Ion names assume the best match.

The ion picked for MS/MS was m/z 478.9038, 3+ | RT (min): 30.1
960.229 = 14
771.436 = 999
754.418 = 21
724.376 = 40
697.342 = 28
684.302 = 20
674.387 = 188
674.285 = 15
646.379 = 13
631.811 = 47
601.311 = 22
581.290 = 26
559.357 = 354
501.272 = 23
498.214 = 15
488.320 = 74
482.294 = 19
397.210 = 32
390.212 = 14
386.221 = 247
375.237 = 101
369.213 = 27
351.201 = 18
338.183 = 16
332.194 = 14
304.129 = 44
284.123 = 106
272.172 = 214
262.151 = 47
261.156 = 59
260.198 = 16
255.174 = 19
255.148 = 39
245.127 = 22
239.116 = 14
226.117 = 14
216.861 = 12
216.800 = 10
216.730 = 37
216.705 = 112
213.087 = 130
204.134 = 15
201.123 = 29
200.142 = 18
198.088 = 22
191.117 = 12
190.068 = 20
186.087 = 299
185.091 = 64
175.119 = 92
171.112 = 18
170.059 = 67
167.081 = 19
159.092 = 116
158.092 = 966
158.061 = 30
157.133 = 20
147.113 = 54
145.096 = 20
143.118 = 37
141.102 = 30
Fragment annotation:
ion	m/z
a2+	145.096
y1-NH3+	158.092
y1+	175.119
y2-NH3+	255.148
y2+	272.172
y8++	501.272
y9++	581.290
y5+	601.311
y10++	631.811
What it could be:
- ATTC(cam)FPRPMTPR, 0.99
Modifications: carbamidomethylation on C4; Elemental formula: C61H99N19O17S2; Calculated monoisotopic mass: 1433.6908 Da; Error: -0.8 ppm; From protein: Nuclear mitotic apparatus protein 1 (NUMA1, A0ABI0P0E9); Residues: 2004-2015; Species: Bos taurus; Precursor neutral mass: 1433.690 Da; Residues the ladder does not order: A1-T2, F5-R7, P8-T10

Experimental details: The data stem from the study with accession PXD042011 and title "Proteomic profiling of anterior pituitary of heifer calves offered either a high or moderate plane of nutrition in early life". The origin of the sample is Bos taurus. Sample conditions: material: anterior pituitary; treatment: high plane of nutrition; time: 21 weeks of age. Protease for the digest: trypsin. Tandem mass spectra were obtained on Q Exactive HF by means of HCD fragmentation.